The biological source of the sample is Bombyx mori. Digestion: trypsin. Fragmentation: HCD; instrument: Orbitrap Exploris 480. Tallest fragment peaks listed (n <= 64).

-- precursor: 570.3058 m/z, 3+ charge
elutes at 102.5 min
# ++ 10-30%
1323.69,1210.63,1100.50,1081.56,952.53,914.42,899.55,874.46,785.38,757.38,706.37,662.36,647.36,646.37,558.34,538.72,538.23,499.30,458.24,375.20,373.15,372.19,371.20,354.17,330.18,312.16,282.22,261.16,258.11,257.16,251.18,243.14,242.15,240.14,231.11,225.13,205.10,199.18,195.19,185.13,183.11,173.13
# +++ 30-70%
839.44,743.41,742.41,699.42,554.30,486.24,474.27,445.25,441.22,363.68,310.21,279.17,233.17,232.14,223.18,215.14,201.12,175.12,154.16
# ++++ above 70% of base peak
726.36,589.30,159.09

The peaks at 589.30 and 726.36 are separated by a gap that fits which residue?
Gap: 137.06 | Match: histidine (H) | Residue mass: 137.06

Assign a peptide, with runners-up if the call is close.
{"KQELEELLHDLEGR": 0.99}

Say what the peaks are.
589.30 y5
726.36 y6
175.12 y1
232.14 y2
839.44 y7
474.27 y4
363.68 y6^2
240.14 b2-NH3
757.38 b6
952.53 y8
257.16 b2
1081.56 y9
1210.63 y10
662.36 y11^2
1323.69 y11

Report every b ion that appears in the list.
b2 and b6.

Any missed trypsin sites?
The count is 1, after K1.

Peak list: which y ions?
y1, y2, y4, y5, y6, y7, y8, y9, y10 and y11.